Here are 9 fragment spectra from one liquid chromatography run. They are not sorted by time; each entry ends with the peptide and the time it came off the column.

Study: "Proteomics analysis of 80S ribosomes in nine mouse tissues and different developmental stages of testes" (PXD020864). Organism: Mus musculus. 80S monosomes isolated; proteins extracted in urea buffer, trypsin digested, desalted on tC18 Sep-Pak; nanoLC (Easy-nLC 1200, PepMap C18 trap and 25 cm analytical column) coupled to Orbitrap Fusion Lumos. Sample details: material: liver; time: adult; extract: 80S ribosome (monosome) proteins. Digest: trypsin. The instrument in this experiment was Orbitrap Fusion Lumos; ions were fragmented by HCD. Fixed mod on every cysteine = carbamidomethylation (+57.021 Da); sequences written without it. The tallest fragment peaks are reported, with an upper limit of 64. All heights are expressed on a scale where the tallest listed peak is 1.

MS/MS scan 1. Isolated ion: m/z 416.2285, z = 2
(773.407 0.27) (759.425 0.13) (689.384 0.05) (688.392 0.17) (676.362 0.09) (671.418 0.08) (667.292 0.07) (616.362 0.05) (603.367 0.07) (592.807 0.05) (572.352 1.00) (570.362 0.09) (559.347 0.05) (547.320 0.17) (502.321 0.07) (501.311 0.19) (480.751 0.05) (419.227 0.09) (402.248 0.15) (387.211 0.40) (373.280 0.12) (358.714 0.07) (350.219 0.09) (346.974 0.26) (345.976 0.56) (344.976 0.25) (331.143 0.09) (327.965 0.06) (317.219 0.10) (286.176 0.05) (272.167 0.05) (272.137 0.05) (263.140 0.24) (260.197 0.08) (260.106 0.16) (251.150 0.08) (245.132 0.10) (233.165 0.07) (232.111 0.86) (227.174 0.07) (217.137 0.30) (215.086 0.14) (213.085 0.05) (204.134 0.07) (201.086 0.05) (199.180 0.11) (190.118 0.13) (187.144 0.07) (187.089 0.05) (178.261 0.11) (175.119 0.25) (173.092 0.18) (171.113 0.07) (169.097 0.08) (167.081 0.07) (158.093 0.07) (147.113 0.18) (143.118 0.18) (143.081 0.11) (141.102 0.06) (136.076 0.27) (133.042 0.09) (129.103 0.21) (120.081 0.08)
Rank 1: CVAVLNR
Confidence: 99%
Peak annotations:
m/z 175.119: y1+
m/z 402.248: y3+
m/z 501.311: y4+
m/z 572.352: y5+
m/z 671.418: y6+
m/z 260.106: b2+
m/z 331.143: b3+
m/z 158.093: y1-NH3+
m/z 272.137: y2-NH3+
m/z 133.042: a1+
m/z 232.111: a2+
Another precursor seems to contribute: AAEEIGIK/2 at m/z 415.73, with b2+ 143.081, y1+ 147.113, y2+ 260.197, y3+ 317.219, y5+ 559.347, y6+ 688.392, y7+ 759.425
Eluted at 20.3 min

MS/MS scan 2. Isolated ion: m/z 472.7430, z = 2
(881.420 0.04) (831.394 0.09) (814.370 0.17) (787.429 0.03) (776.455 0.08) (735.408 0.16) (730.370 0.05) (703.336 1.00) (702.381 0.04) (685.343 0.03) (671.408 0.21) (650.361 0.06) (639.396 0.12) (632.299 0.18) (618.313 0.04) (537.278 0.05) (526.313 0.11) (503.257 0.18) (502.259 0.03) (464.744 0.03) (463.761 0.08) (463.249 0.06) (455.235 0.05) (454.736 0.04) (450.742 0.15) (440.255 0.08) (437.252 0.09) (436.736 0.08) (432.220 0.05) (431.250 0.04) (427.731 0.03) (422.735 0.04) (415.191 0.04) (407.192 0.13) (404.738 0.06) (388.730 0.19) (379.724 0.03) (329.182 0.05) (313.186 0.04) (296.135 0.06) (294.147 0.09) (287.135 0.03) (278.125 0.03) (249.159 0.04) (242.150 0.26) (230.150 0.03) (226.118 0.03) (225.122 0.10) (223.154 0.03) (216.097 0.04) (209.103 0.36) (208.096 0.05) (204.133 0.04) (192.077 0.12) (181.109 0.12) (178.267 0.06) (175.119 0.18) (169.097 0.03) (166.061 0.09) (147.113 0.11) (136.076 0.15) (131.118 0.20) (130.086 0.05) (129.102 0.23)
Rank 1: LQAEAQER
Confidence: 99%
Peak annotations:
m/z 175.119: y1+
m/z 432.220: y3+
m/z 503.257: y4+
m/z 632.299: y5+
m/z 703.336: y6+
m/z 831.394: y7+
m/z 242.150: b2+
m/z 313.186: b3+
m/z 287.135: y2-NH3+
m/z 415.191: y3-NH3+
m/z 814.370: y7-NH3+
m/z 407.192: y7-H2O++
m/z 225.122: b2-NH3+
Another precursor seems to contribute: AHSIQIM(+15.99)K/2 at m/z 472.25, with y1+ 147.113, b2+ 209.103, y2+ 294.147, b3+ 296.135, b5+ 537.278, b6+ 650.361, y6+ 735.408
Eluted at 9.4 min

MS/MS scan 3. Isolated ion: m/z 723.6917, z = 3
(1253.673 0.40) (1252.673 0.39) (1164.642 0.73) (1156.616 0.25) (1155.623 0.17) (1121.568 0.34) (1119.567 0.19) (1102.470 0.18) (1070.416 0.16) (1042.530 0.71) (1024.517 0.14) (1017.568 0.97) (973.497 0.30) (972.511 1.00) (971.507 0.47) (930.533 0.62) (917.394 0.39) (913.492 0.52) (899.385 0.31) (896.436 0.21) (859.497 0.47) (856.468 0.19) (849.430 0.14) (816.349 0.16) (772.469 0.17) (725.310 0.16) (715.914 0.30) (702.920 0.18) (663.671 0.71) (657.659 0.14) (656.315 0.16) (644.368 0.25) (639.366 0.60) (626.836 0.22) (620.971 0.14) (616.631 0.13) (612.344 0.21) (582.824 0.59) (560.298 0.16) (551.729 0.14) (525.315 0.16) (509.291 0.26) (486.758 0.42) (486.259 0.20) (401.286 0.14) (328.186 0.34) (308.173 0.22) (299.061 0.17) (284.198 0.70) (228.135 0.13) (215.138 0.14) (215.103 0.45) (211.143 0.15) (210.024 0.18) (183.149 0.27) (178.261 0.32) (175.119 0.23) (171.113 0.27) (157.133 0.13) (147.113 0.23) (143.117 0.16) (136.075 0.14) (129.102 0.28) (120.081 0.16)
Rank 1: VAHSFNCTPIEGMLSHQLK
Confidence: 99%
Peak annotations:
m/z 147.113: y1+
m/z 525.315: y4+
m/z 612.344: y5+
m/z 856.468: y7+
m/z 913.492: y8+
m/z 1042.530: y9+
m/z 1155.623: y10+
m/z 1252.673: y11+
m/z 626.836: y11++
m/z 171.113: b2+
m/z 308.173: b3+
m/z 656.315: b6+
m/z 816.349: b7+
m/z 917.394: b8+
m/z 129.102: y1-H2O+
m/z 1024.517: y9-H2O+
m/z 899.385: b8-H2O+
m/z 143.117: a2+
m/z 120.081: F immonium
m/z 1253.673: y11+ M+1
Eluted at 57.9 min

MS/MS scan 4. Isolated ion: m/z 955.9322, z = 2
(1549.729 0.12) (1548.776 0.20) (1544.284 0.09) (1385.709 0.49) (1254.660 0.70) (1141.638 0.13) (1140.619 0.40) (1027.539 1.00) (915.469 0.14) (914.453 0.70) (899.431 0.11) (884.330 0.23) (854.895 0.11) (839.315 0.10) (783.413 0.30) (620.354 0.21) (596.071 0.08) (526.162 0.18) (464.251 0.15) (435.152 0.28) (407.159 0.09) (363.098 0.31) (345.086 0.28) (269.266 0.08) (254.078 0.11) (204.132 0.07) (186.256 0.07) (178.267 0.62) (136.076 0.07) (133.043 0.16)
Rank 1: DSCYMNIIMYRPYGK
Confidence: 99%
Peak annotations:
m/z 204.132: y2+
m/z 464.251: y4+
m/z 620.354: y5+
m/z 783.413: y6+
m/z 914.453: y7+
m/z 1027.539: y8+
m/z 1140.619: y9+
m/z 1254.660: y10+
m/z 1385.709: y11+
m/z 1548.776: y12+
m/z 854.895: y13++
m/z 363.098: b3+
m/z 526.162: b4+
m/z 884.330: b7+
m/z 345.086: b3-H2O+
m/z 133.043: C(cam) immonium
m/z 136.076: Y immonium
Eluted at 70.0 min

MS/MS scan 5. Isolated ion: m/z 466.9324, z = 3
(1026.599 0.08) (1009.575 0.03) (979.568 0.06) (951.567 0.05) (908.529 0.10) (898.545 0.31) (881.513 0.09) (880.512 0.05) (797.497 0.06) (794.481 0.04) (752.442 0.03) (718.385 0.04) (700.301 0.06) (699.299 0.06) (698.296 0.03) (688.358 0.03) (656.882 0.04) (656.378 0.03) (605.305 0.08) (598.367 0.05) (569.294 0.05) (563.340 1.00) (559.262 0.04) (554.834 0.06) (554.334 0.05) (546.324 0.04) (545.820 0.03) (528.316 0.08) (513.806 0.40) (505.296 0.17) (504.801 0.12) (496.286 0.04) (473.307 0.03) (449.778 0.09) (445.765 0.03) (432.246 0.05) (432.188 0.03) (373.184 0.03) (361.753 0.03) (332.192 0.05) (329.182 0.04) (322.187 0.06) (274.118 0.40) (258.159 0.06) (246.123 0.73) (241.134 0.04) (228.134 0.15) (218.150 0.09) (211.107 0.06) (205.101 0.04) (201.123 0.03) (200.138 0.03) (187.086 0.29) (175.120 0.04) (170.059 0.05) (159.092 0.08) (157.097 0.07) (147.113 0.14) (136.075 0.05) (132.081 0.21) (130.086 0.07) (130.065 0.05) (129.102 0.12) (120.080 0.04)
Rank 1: SWVQTLRPVNAK
Confidence: 99%
Peak annotations:
m/z 147.113: y1+
m/z 218.150: y2+
m/z 332.192: y3+
m/z 528.316: y5+
m/z 797.497: y7+
m/z 898.545: y8+
m/z 449.778: y8++
m/z 1026.599: y9+
m/z 513.806: y9++
m/z 563.340: y10++
m/z 656.378: y11++
m/z 274.118: b2+
m/z 373.184: b3+
m/z 129.102: y1-H2O+
m/z 130.086: y1-NH3+
m/z 200.138: y2-H2O+
m/z 201.123: y2-NH3+
m/z 881.513: y8-NH3+
m/z 1009.575: y9-NH3+
m/z 504.801: y9-H2O++
m/z 505.296: y9-NH3++
m/z 554.334: y10-H2O++
m/z 554.834: y10-NH3++
m/z 246.123: a2+
m/z 228.134: int(VQ)
m/z 329.182: int(VQT)
m/z 159.092: W immonium
m/z 656.882: y11++ M+1
Eluted at 41.3 min

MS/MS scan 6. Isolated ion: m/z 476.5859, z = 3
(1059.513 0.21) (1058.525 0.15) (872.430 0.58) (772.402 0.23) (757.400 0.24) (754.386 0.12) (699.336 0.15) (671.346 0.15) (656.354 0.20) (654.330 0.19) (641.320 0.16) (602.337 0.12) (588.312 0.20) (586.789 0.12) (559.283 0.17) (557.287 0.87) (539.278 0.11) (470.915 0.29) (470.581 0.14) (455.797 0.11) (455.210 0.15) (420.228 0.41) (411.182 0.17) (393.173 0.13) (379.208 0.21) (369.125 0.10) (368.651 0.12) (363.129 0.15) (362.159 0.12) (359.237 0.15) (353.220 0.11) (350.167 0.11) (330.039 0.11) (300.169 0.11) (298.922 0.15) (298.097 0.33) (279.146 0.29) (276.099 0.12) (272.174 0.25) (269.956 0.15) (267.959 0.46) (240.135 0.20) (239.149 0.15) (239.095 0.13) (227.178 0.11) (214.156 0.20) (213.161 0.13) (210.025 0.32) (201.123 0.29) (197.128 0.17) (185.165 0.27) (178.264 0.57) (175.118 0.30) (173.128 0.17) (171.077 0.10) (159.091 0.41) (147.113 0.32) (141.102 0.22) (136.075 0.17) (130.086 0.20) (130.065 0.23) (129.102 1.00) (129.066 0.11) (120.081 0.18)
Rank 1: KQLWDTVHCLK
Confidence: 99%
Peak annotations:
m/z 147.113: y1+
m/z 420.228: y3+
m/z 557.287: y4+
m/z 279.146: y4++
m/z 656.354: y5+
m/z 757.400: y6+
m/z 379.208: y6++
m/z 872.430: y7+
m/z 1058.525: y8+
m/z 671.346: b5+
m/z 772.402: b6+
m/z 641.320: b10++
m/z 129.102: y1-H2O+
m/z 130.086: y1-NH3+
m/z 539.278: y4-H2O+
m/z 239.149: b2-H2O+
m/z 240.135: b2-NH3+
m/z 120.081: b2-H2O++
m/z 353.220: b3-NH3+
m/z 654.330: b5-NH3+
m/z 754.386: b6-H2O+
m/z 470.581: p-H2O+++
m/z 470.915: p-NH3+++
m/z 173.128: int(TV-CO)
m/z 201.123: int(TV)
m/z 272.174: int(LW-CO)
m/z 298.097: int(HC)
m/z 300.169: int(LW)
m/z 411.182: int(HCL)
m/z 159.091: W immonium
Eluted at 39.0 min

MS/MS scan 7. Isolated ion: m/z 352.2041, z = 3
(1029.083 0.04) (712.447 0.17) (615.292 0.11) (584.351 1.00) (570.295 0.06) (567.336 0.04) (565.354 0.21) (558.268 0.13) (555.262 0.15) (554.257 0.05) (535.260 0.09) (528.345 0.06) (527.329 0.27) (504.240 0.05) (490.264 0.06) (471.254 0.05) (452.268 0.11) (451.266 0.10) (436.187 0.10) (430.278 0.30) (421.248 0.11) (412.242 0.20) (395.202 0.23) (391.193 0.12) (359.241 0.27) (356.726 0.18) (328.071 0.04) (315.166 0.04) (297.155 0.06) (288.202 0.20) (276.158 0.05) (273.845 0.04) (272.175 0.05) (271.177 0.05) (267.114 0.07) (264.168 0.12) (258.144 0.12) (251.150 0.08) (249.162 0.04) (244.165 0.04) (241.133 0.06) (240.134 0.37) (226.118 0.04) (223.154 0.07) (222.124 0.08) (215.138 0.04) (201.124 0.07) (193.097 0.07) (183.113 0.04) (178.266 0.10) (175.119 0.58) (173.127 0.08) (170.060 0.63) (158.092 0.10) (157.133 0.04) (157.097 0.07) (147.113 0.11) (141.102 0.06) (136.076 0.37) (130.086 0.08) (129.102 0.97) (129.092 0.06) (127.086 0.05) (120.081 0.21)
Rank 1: GGVEKGPAALR
Confidence: 99%
Peak annotations:
m/z 175.119: y1+
m/z 288.202: y2+
m/z 359.241: y3+
m/z 430.278: y4+
m/z 527.329: y5+
m/z 264.168: y5++
m/z 584.351: y6+
m/z 712.447: y7+
m/z 356.726: y7++
m/z 421.248: y8++
m/z 471.254: b5+
m/z 158.092: y1-NH3+
m/z 271.177: y2-NH3+
m/z 412.242: y8-H2O++
m/z 226.118: int(GPA)
m/z 240.134: int(PAA)
m/z 297.155: int(GPAA)
m/z 315.166: int(EKG)
Eluted at 12.7 min

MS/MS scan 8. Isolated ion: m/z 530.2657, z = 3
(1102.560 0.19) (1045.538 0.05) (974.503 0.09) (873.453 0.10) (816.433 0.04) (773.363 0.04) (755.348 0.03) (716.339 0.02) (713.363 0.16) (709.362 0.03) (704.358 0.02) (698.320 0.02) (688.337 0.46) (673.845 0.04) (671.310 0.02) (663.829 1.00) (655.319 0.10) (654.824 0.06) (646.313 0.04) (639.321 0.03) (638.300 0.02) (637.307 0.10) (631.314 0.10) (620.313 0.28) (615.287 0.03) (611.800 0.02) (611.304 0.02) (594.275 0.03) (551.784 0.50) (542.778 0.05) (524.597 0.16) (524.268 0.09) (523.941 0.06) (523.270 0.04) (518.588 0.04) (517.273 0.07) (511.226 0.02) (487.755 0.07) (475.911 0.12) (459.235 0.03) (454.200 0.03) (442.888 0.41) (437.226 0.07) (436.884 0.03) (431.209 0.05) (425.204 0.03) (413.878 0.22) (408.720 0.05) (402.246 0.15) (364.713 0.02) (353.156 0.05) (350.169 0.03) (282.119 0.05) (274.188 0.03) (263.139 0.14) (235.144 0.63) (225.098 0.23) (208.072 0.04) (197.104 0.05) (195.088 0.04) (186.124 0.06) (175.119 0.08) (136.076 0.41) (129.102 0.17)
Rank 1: YVSHGATGKGNDQVR
Confidence: 99%
Peak annotations:
m/z 175.119: y1+
m/z 274.188: y2+
m/z 402.246: y3+
m/z 517.273: y4+
m/z 631.314: y5+
m/z 688.337: y6+
m/z 816.433: y7+
m/z 408.720: y7++
m/z 873.453: y8+
m/z 437.226: y8++
m/z 974.503: y9+
m/z 487.755: y9++
m/z 1045.538: y10+
m/z 523.270: y10++
m/z 1102.560: y11+
m/z 551.784: y11++
m/z 620.313: y12++
m/z 413.878: y12+++
m/z 663.829: y13++
m/z 442.888: y13+++
m/z 713.363: y14++
m/z 475.911: y14+++
m/z 263.139: b2+
m/z 350.169: b3+
m/z 615.287: b6+
m/z 716.339: b7+
m/z 773.363: b8+
m/z 594.275: b12++
m/z 671.310: y6-NH3+
m/z 542.778: y11-H2O++
m/z 611.304: y12-H2O++
m/z 611.800: y12-NH3++
m/z 654.824: y13-H2O++
m/z 655.319: y13-NH3++
m/z 704.358: y14-H2O++
m/z 698.320: b7-H2O+
m/z 755.348: b8-H2O+
m/z 235.144: a2+
m/z 186.124: int(GK)
m/z 195.088: int(HG)
m/z 197.104: int(SH-CO)
m/z 225.098: int(SH)
m/z 282.119: int(SHG)
m/z 353.156: int(SHGA)
m/z 136.076: Y immonium
Eluted at 8.9 min

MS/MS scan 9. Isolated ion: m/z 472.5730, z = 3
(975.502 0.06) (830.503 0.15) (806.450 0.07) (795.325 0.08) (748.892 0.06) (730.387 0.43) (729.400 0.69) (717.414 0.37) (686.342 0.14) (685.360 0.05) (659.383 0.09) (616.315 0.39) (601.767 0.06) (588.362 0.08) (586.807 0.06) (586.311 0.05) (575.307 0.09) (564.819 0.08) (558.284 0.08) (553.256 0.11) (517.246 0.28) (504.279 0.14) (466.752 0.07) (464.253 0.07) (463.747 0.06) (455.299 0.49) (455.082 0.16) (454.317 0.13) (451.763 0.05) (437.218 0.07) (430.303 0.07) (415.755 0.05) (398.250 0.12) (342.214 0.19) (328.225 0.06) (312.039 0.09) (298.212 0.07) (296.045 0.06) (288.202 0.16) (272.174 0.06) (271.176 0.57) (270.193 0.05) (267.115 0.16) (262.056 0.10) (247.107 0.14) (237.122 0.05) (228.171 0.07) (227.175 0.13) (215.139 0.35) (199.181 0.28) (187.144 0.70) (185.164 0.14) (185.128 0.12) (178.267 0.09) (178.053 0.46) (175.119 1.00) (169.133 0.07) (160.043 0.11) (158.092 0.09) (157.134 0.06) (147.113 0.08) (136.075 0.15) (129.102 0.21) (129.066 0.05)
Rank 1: RLQCQPESELR
Confidence: 99%
Peak annotations:
m/z 175.119: y1+
m/z 288.202: y2+
m/z 504.279: y4+
m/z 270.193: b2+
m/z 398.250: b3+
m/z 558.284: b4+
m/z 686.342: b5+
m/z 158.092: y1-NH3+
m/z 271.176: y2-NH3+
Eluted at 18.9 min